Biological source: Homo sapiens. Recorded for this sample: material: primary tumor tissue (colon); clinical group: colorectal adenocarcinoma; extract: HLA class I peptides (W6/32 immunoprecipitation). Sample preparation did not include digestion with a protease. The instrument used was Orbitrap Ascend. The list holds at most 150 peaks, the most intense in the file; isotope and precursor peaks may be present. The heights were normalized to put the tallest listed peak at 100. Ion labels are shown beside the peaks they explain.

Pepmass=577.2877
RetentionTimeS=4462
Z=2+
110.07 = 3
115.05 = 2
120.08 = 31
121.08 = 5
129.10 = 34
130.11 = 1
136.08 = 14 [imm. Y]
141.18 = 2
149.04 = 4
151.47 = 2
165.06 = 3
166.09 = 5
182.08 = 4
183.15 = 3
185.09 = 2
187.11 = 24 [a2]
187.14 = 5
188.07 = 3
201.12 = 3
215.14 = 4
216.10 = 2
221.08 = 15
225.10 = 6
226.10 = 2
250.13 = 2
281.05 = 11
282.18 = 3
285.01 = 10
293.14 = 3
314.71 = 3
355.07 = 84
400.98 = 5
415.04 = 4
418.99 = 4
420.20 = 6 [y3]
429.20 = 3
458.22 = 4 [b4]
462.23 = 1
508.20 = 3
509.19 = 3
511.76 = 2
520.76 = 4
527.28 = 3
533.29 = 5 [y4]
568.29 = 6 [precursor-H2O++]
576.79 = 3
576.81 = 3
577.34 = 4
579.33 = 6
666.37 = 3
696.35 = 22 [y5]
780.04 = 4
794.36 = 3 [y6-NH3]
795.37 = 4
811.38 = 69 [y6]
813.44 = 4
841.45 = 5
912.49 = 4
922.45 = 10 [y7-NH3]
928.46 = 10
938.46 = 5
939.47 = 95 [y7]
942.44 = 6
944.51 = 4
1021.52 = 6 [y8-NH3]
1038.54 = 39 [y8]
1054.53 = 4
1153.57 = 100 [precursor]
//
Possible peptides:
1) DVKDYLRNM | very strong, 99%
Chemical formula: C49H80N14O16S
Calculated mass: 1152.5597 Da
Share of listed intensity explained: 53%
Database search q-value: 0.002
Source protein: Cell cycle progression protein 1 (CCPG1, Q9ULG6)
Protein's organism: Homo sapiens
Measured neutral mass: 1152.561 Da
Order taken from the database: R7-M9